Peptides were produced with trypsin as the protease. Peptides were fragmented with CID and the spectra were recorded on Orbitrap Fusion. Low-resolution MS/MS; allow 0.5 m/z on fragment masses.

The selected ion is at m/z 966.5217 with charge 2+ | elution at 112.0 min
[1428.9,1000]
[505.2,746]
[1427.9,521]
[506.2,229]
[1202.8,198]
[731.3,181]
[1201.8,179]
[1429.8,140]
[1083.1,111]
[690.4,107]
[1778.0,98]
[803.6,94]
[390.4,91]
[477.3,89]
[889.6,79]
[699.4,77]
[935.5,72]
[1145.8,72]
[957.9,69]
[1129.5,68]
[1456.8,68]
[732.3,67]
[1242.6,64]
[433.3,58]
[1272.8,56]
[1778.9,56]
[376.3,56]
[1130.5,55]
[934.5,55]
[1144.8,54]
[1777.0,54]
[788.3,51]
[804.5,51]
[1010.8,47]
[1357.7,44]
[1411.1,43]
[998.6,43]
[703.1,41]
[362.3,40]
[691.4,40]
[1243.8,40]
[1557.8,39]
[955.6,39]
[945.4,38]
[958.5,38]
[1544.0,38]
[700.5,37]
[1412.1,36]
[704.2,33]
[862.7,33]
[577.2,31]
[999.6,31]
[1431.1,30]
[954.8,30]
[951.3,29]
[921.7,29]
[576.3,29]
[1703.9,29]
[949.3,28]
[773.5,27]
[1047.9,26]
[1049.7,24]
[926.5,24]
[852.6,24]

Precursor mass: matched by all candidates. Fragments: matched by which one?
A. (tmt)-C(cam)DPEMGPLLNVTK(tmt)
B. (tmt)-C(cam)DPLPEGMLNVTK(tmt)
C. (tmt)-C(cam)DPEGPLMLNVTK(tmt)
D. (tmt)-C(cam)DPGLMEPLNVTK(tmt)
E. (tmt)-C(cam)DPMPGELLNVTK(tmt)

Selected: C, (tmt)-C(cam)DPEGPLMLNVTK(tmt). Matches among the b and y ions: 13 for A, 12 for B, 17 for C, 10 for D and 10 for E.

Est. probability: 0.99
Interpreted peaks:
m/z 376.3: y(1)
m/z 576.3: y(3)
m/z 690.4: y(4)
m/z 803.6: y(5)
m/z 934.5: y(6)
m/z 1047.9: y(7)
m/z 1144.8: y(8)
m/z 1201.8: y(9)
m/z 1427.9: y(11)
m/z 390.4: b(1)
m/z 505.2: b(2)
m/z 731.3: b(4)
m/z 788.3: b(5)
m/z 998.6: b(7)
m/z 1129.5: b(8)
m/z 1242.6: b(9)
m/z 362.3: a(1)
m/z 477.3: y(2) or a(2)
m/z 506.2: b(2) M+1
m/z 691.4: y(4) M+1
m/z 732.3: b(4) M+1
m/z 804.5: y(5) M+1
m/z 999.6: b(7) M+1
m/z 1130.5: b(8) M+1